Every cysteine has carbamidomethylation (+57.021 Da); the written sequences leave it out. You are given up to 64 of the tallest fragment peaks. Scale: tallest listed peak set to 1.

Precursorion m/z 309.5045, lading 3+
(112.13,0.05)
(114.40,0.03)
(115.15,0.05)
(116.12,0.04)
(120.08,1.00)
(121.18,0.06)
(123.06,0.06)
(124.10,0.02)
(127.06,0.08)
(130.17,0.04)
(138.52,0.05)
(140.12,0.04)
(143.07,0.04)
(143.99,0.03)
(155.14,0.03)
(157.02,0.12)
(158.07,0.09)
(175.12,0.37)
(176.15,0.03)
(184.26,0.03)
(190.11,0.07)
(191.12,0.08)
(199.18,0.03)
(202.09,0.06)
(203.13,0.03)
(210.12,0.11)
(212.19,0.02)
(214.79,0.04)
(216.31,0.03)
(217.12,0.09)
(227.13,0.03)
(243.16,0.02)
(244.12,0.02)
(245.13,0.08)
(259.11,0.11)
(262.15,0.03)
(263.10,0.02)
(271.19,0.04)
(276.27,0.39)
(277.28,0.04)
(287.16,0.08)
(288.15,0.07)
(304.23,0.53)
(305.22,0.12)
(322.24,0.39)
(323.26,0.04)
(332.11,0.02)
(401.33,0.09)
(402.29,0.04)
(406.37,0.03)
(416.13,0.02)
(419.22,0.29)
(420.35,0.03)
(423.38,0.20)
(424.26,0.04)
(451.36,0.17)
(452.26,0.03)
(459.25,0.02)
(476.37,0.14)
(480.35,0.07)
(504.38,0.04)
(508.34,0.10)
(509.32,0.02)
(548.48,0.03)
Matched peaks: immonium F = 120.08, y1 = 175.12, y3^2 = 210.12, a2 = 276.27, b2 or y2-H2O = 304.23, y2 = 322.24, y3-H2O = 401.33, y3 = 419.22, y3+i = 420.35, a3 = 423.38, b3 = 451.36, b3+i = 452.26, y4 = 476.37, b4 = 508.34, b4+i = 509.32
Best hit: RFFGPFR (0.99)
Chemical formula: C46H63N13O8
Precursor mass error: -0.6 ppm
Backbone bonds with an ion: 4 of 6
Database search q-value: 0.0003
Precursor neutral mass: 925.492 Da
Stretches of unproven order: R1-F3

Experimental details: Sample organism: Methylorubrum extorquens PA1. Digestion was done with trypsin. Instrument: Orbitrap Fusion (fragmentation by HCD). The fragment scans are low resolution (about ±0.5 m/z).